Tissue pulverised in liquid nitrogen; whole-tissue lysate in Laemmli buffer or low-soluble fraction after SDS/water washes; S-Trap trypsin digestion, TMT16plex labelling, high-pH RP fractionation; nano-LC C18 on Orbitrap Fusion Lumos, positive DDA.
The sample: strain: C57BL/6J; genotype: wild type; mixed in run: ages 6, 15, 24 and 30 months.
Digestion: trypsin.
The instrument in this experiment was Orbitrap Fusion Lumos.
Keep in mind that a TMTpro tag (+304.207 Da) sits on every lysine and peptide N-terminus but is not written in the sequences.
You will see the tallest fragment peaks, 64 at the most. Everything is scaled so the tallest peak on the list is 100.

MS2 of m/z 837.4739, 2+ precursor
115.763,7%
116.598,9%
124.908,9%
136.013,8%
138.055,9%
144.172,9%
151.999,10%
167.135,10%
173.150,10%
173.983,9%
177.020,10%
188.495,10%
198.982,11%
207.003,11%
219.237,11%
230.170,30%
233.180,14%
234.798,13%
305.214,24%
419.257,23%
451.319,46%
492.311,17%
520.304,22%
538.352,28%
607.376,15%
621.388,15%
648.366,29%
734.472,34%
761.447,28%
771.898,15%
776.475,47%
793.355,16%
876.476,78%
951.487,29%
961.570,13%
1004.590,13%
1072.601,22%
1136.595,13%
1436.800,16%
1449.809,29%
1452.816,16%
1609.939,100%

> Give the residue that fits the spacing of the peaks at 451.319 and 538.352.
With a residue mass of 87.032, serine (S) matches the gap of 87.033.

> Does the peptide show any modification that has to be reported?
Yes. Modification list: oxidation on M7.

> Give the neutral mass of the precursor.
Subtract 1.00728 from the m/z and multiply the result by 2: 1672.933 Da.

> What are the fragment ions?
{"y1 +K": 451.319, "y2 +S": 538.352, "b1 +N": 419.257, "b2 +T": 520.304, "b3 +Q": 648.366, "b4 +L": 761.447, "b5 +D": 876.476, "b7 +LM[+15.9949]": 1136.595, "y3-CH4SO": 621.388, "y4-CH4SO": 734.472, "b7-CH4SO": 1072.601, "a2": 492.311, "tag ion": 305.214}

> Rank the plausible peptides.
NTQLDLM[+15.9949]SK (almost certain, 99%)

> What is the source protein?
Acylglycerol kinase, mitochondrial (Agk, Q9ESW4), residues 318 to 326.

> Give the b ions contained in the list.
b1, b2, b3, b4, b5 and b7.

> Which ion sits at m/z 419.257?
Ion b1 is the peak at m/z 419.257: the first residue (N), charge 1+.

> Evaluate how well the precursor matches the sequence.
Calc. m/z 837.4730, error +1.0 ppm.